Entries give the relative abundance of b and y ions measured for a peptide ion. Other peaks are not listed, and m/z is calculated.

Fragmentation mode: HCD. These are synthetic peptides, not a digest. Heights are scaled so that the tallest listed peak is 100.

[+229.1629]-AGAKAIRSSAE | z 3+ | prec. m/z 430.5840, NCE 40
• peak_mz = 148.060, relInt = 70, ann = y(1)
• peak_mz = 219.098, relInt = 11, ann = y(2)
• peak_mz = 301.207, relInt = 24, ann = b(1)
• peak_mz = 314.703, relInt = 27, ann = b(5)^2
• peak_mz = 358.229, relInt = 100, ann = b(2)
• peak_mz = 429.266, relInt = 82, ann = b(3)
• peak_mz = 449.295, relInt = 7, ann = b(7)^2
• peak_mz = 492.811, relInt = 8, ann = b(8)^2
• peak_mz = 536.327, relInt = 20, ann = b(9)^2
• peak_mz = 549.263, relInt = 19, ann = y(5)
• peak_mz = 557.361, relInt = 19, ann = b(4)
• peak_mz = 628.398, relInt = 7, ann = b(5)
• peak_mz = 662.347, relInt = 46, ann = y(6)
• peak_mz = 733.384, relInt = 76, ann = y(7)

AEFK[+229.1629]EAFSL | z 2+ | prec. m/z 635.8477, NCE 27
• peak_mz = 132.102, relInt = 11, ann = y(1)
• peak_mz = 201.087, relInt = 35, ann = b(2)
• peak_mz = 219.134, relInt = 100, ann = y(2)
• peak_mz = 348.155, relInt = 13, ann = b(3)
• peak_mz = 353.210, relInt = 28, ann = b(4)^2
• peak_mz = 366.202, relInt = 32, ann = y(3)
• peak_mz = 417.732, relInt = 22, ann = b(5)^2
• peak_mz = 437.239, relInt = 4, ann = y(4)
• peak_mz = 453.250, relInt = 65, ann = b(6)^2
• peak_mz = 526.784, relInt = 32, ann = b(7)^2
• peak_mz = 535.808, relInt = 10, ann = y(7)^2
• peak_mz = 566.282, relInt = 5, ann = y(5)
• peak_mz = 570.300, relInt = 29, ann = b(8)^2
• peak_mz = 705.413, relInt = 54, ann = b(4)
• peak_mz = 834.456, relInt = 42, ann = b(5)
• peak_mz = 905.493, relInt = 89, ann = b(6)
• peak_mz = 923.540, relInt = 10, ann = y(6)
• peak_mz = 1052.561, relInt = 46, ann = b(7)
• peak_mz = 1070.608, relInt = 10, ann = y(7)
• peak_mz = 1139.593, relInt = 3, ann = b(8)

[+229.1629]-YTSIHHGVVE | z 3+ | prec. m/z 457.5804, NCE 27
• peak_mz = 148.060, relInt = 37, ann = y(1)
• peak_mz = 247.129, relInt = 14, ann = y(2)
• peak_mz = 393.234, relInt = 3, ann = b(1)
• peak_mz = 416.232, relInt = 2, ann = b(5)^2
• peak_mz = 484.761, relInt = 12, ann = b(6)^2
• peak_mz = 513.272, relInt = 75, ann = b(7)^2
• peak_mz = 562.806, relInt = 100, ann = b(8)^2
• peak_mz = 581.313, relInt = 6, ann = b(3)
• peak_mz = 612.340, relInt = 28, ann = b(9)^2
• peak_mz = 694.397, relInt = 8, ann = b(4)
• peak_mz = 831.456, relInt = 23, ann = b(5)

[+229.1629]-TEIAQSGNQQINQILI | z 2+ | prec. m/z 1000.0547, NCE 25
• peak_mz = 245.186, relInt = 20, ann = y(2)
• peak_mz = 573.345, relInt = 67, ann = b(3)
• peak_mz = 600.372, relInt = 27, ann = y(5)
• peak_mz = 644.382, relInt = 53, ann = b(4)
• peak_mz = 772.440, relInt = 100, ann = b(5)
• peak_mz = 859.472, relInt = 53, ann = b(6)
• peak_mz = 1030.537, relInt = 27, ann = b(8)
• peak_mz = 1158.595, relInt = 53, ann = b(9)
• peak_mz = 1286.654, relInt = 47, ann = b(10)
• peak_mz = 1399.738, relInt = 87, ann = b(11)
• peak_mz = 1513.781, relInt = 27, ann = b(12)

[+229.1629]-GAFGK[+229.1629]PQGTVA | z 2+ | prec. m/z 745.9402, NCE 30
• peak_mz = 189.123, relInt = 1, ann = y(2)
• peak_mz = 287.192, relInt = 6, ann = b(1)
• peak_mz = 358.229, relInt = 12, ann = b(2)
• peak_mz = 460.292, relInt = 34, ann = b(5)^2
• peak_mz = 505.297, relInt = 9, ann = b(3)
• peak_mz = 508.818, relInt = 4, ann = b(6)^2
• peak_mz = 562.319, relInt = 3, ann = b(4)
• peak_mz = 572.304, relInt = 20, ann = y(6)
• peak_mz = 572.848, relInt = 33, ann = b(7)^2
• peak_mz = 601.358, relInt = 22, ann = b(8)^2
• peak_mz = 651.882, relInt = 81, ann = b(9)^2
• peak_mz = 701.416, relInt = 100, ann = b(10)^2
• peak_mz = 919.577, relInt = 17, ann = b(5)
• peak_mz = 929.562, relInt = 2, ann = y(7)
• peak_mz = 986.583, relInt = 7, ann = y(8)
• peak_mz = 1133.652, relInt = 4, ann = y(9)
• peak_mz = 1144.688, relInt = 1, ann = b(7)
• peak_mz = 1204.689, relInt = 1, ann = y(10)

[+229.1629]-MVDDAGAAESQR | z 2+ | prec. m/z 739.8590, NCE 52
• peak_mz = 175.119, relInt = 100, ann = y(1)
• peak_mz = 303.178, relInt = 14, ann = y(2)
• peak_mz = 361.211, relInt = 80, ann = b(1)
• peak_mz = 390.210, relInt = 33, ann = y(3)
• peak_mz = 460.279, relInt = 18, ann = b(2)
• peak_mz = 519.252, relInt = 2, ann = y(4)
• peak_mz = 575.306, relInt = 26, ann = b(3)
• peak_mz = 590.289, relInt = 3, ann = y(5)
• peak_mz = 661.326, relInt = 2, ann = y(6)
• peak_mz = 690.333, relInt = 62, ann = b(4)
• peak_mz = 718.348, relInt = 2, ann = y(7)
• peak_mz = 761.370, relInt = 12, ann = b(5)
• peak_mz = 789.385, relInt = 13, ann = y(8)
• peak_mz = 818.392, relInt = 34, ann = b(6)
• peak_mz = 889.429, relInt = 9, ann = b(7)
• peak_mz = 904.412, relInt = 2, ann = y(9)
• peak_mz = 960.466, relInt = 1, ann = b(8)

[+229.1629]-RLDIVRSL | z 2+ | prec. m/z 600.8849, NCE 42
• peak_mz = 132.102, relInt = 13, ann = y(1)
• peak_mz = 219.134, relInt = 32, ann = y(2)
• peak_mz = 364.237, relInt = 21, ann = b(4)^2
• peak_mz = 375.235, relInt = 15, ann = y(3)
• peak_mz = 386.271, relInt = 34, ann = b(1)
• peak_mz = 413.771, relInt = 18, ann = b(5)^2
• peak_mz = 474.303, relInt = 48, ann = y(4)
• peak_mz = 491.822, relInt = 43, ann = b(6)^2
• peak_mz = 499.355, relInt = 10, ann = b(2)
• peak_mz = 535.338, relInt = 39, ann = b(7)^2
• peak_mz = 587.388, relInt = 99, ann = y(5)
• peak_mz = 614.382, relInt = 100, ann = b(3)
• peak_mz = 702.414, relInt = 28, ann = y(6)
• peak_mz = 727.466, relInt = 17, ann = b(4)
• peak_mz = 815.499, relInt = 29, ann = y(7)
• peak_mz = 826.535, relInt = 20, ann = b(5)

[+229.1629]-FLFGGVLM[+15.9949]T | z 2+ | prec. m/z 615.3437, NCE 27
• peak_mz = 120.066, relInt = 1, ann = y(1)
• peak_mz = 267.101, relInt = 24, ann = y(2)
• peak_mz = 377.239, relInt = 1, ann = b(1)
• peak_mz = 380.185, relInt = 9, ann = y(3)
• peak_mz = 490.323, relInt = 3, ann = b(2)
• peak_mz = 637.391, relInt = 5, ann = b(3)
• peak_mz = 694.413, relInt = 3, ann = b(4)
• peak_mz = 751.434, relInt = 30, ann = b(5)
• peak_mz = 850.502, relInt = 100, ann = b(6)
• peak_mz = 963.586, relInt = 79, ann = b(7)
• peak_mz = 1110.622, relInt = 1, ann = b(8)

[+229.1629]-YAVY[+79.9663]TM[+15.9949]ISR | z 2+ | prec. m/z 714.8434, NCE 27
• peak_mz = 175.119, relInt = 66, ann = y(1)
• peak_mz = 262.151, relInt = 41, ann = y(2)
• peak_mz = 375.235, relInt = 14, ann = y(3)
• peak_mz = 393.234, relInt = 100, ann = b(1)
• peak_mz = 464.271, relInt = 54, ann = b(2)
• peak_mz = 563.339, relInt = 30, ann = b(3)
• peak_mz = 806.369, relInt = 15, ann = b(4)
• peak_mz = 866.348, relInt = 12, ann = y(6)
• peak_mz = 965.416, relInt = 25, ann = y(7)
• peak_mz = 1036.453, relInt = 54, ann = y(8)
• peak_mz = 1054.452, relInt = 18, ann = b(6)
• peak_mz = 1167.536, relInt = 27, ann = b(7)
• peak_mz = 1254.568, relInt = 18, ann = b(8)

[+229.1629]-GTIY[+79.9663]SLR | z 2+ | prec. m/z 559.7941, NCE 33
• peak_mz = 175.119, relInt = 100, ann = y(1)
• peak_mz = 287.192, relInt = 9, ann = b(1)
• peak_mz = 288.203, relInt = 6, ann = y(2)
• peak_mz = 388.239, relInt = 8, ann = b(2)
• peak_mz = 501.323, relInt = 17, ann = b(3)
• peak_mz = 618.265, relInt = 5, ann = y(4)
• peak_mz = 731.349, relInt = 4, ann = y(5)
• peak_mz = 744.353, relInt = 10, ann = b(4)
• peak_mz = 831.385, relInt = 27, ann = b(5)
• peak_mz = 832.396, relInt = 14, ann = y(6)
• peak_mz = 944.469, relInt = 29, ann = b(6)

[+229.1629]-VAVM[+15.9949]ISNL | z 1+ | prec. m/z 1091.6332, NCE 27
• peak_mz = 329.239, relInt = 43, ann = b(1)
• peak_mz = 333.177, relInt = 2, ann = y(3)
• peak_mz = 400.276, relInt = 51, ann = b(2)
• peak_mz = 446.261, relInt = 2, ann = y(4)
• peak_mz = 499.344, relInt = 100, ann = b(3)
• peak_mz = 593.296, relInt = 5, ann = y(5)
• peak_mz = 646.380, relInt = 72, ann = b(4)
• peak_mz = 692.365, relInt = 3, ann = y(6)
• peak_mz = 759.464, relInt = 79, ann = b(5)
• peak_mz = 763.402, relInt = 6, ann = y(7)
• peak_mz = 846.496, relInt = 36, ann = b(6)
• peak_mz = 960.539, relInt = 38, ann = b(7)

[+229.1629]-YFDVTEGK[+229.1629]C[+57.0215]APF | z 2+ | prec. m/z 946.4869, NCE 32
• peak_mz = 263.139, relInt = 18, ann = y(2)
• peak_mz = 393.234, relInt = 36, ann = b(1)
• peak_mz = 540.302, relInt = 14, ann = b(2)
• peak_mz = 655.329, relInt = 92, ann = b(3)
• peak_mz = 699.887, relInt = 26, ann = b(8)^2
• peak_mz = 754.397, relInt = 25, ann = b(4)
• peak_mz = 779.902, relInt = 76, ann = b(9)^2
• peak_mz = 815.421, relInt = 100, ann = b(10)^2
• peak_mz = 851.465, relInt = 9, ann = y(5)
• peak_mz = 855.445, relInt = 16, ann = b(5)
• peak_mz = 863.947, relInt = 12, ann = b(11)^2
• peak_mz = 908.486, relInt = 33, ann = y(6)
• peak_mz = 984.488, relInt = 28, ann = b(6)
• peak_mz = 1037.529, relInt = 15, ann = y(7)
• peak_mz = 1138.576, relInt = 33, ann = y(8)
• peak_mz = 1237.645, relInt = 45, ann = y(9)
• peak_mz = 1352.672, relInt = 19, ann = y(10)
• peak_mz = 1499.740, relInt = 29, ann = y(11)
• peak_mz = 1629.835, relInt = 5, ann = b(10)

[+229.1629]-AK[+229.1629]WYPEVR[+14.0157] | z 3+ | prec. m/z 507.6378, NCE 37
• peak_mz = 189.135, relInt = 48, ann = y(1)
• peak_mz = 257.653, relInt = 2, ann = y(4)^2
• peak_mz = 288.203, relInt = 100, ann = y(2)
• peak_mz = 301.207, relInt = 7, ann = b(1)
• peak_mz = 329.736, relInt = 13, ann = b(2)^2
• peak_mz = 417.246, relInt = 2, ann = y(3)
• peak_mz = 422.776, relInt = 23, ann = b(3)^2
• peak_mz = 504.308, relInt = 65, ann = b(4)^2
• peak_mz = 514.298, relInt = 23, ann = y(4)
• peak_mz = 552.834, relInt = 3, ann = b(5)^2
• peak_mz = 610.853, relInt = 8, ann = y(7)^2
• peak_mz = 617.355, relInt = 80, ann = b(6)^2
• peak_mz = 658.465, relInt = 2, ann = b(2)
• peak_mz = 666.889, relInt = 7, ann = b(7)^2
• peak_mz = 677.362, relInt = 6, ann = y(5)
• peak_mz = 844.545, relInt = 2, ann = b(3)
• peak_mz = 863.441, relInt = 6, ann = y(6)
• peak_mz = 1007.608, relInt = 3, ann = b(4)

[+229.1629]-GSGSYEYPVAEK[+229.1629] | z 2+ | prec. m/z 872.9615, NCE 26
• peak_mz = 287.192, relInt = 12, ann = b(1)
• peak_mz = 374.224, relInt = 13, ann = b(2)
• peak_mz = 376.276, relInt = 59, ann = y(1)
• peak_mz = 431.245, relInt = 8, ann = b(3)
• peak_mz = 505.318, relInt = 27, ann = y(2)
• peak_mz = 518.277, relInt = 18, ann = b(4)
• peak_mz = 576.355, relInt = 39, ann = y(3)
• peak_mz = 675.424, relInt = 5, ann = y(4)
• peak_mz = 681.341, relInt = 18, ann = b(5)
• peak_mz = 772.477, relInt = 100, ann = y(5)
• peak_mz = 810.383, relInt = 71, ann = b(6)
• peak_mz = 935.540, relInt = 44, ann = y(6)
• peak_mz = 973.446, relInt = 78, ann = b(7)
• peak_mz = 1064.583, relInt = 12, ann = y(7)
• peak_mz = 1070.499, relInt = 5, ann = b(8)
• peak_mz = 1169.568, relInt = 18, ann = b(9)
• peak_mz = 1227.646, relInt = 8, ann = y(8)
• peak_mz = 1240.605, relInt = 11, ann = b(10)
• peak_mz = 1314.678, relInt = 4, ann = y(9)
• peak_mz = 1369.647, relInt = 18, ann = b(11)
• peak_mz = 1371.699, relInt = 8, ann = y(10)
• peak_mz = 1458.731, relInt = 4, ann = y(11)